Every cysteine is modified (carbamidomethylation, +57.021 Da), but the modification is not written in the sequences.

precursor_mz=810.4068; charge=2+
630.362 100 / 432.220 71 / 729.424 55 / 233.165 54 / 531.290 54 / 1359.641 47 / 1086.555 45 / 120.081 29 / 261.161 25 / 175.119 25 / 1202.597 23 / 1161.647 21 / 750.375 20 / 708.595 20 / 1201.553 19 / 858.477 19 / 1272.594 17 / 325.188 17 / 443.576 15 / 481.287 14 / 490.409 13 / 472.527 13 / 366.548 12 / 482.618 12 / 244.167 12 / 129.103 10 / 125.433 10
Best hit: LFSADNNEVVVGAER (near certain)
Modifications: none
Formula: C69H110N20O25
Precursor error: +2.4 ppm
Bond coverage: 8 of 14
Order not fixed by the main ion series: L1-F2, S3-D5, G12-E14
Ion assignments:
m/z 175.119: y1
m/z 432.220: y4
m/z 531.290: y5
m/z 630.362: y6
m/z 729.424: y7
m/z 858.477: y8
m/z 1086.555: y10
m/z 1359.641: y13
m/z 261.161: b2
m/z 233.165: a2
m/z 120.081: imm F

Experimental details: The sample under study is from Homo sapiens. The fragments were produced by HCD.